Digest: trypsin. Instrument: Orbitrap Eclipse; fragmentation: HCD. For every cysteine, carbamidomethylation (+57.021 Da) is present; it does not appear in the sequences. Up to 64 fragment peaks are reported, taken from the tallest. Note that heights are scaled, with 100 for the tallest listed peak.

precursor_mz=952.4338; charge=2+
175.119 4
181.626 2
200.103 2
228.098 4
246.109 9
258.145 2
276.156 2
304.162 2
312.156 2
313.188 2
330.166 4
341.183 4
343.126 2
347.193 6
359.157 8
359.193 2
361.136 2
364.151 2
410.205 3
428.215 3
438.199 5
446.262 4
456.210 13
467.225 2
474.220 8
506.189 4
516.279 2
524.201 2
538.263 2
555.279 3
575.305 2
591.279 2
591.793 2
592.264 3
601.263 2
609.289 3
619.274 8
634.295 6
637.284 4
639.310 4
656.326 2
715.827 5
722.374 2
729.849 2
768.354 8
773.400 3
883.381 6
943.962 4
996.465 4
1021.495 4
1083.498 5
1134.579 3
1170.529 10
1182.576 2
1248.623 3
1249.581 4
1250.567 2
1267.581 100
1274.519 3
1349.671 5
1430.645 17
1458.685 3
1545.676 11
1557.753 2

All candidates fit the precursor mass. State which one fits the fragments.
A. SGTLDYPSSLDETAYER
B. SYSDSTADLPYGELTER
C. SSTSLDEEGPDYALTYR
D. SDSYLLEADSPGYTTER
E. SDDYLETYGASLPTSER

Pick A, SGTLDYPSSLDETAYER. Ion matches (b and y): 20 for A, 2 for B, 1 for C, 2 for D and 2 for E.

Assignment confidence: 99%
Marked peaks:
1267.581	y11
1430.645	y12
456.210	b5-18
1545.676	y13
1170.529	y10
246.109	b3
474.220	b5
768.354	y6
619.274	b6-18
883.381	y7
634.295	y11(2+)
1083.498	y9
715.827	y12(2+)
1021.495	b10
228.098	b3-18
1249.581	y11-18
639.310	y5
637.284	b6
996.465	y8
175.119	y1
341.183	b4-18
330.166	int. TLD
609.289	a6
538.263	y4
467.225	y3
1250.567	y11-17
364.151	int. AYE
359.193	b4
304.162	y2
312.156	int. TLD-18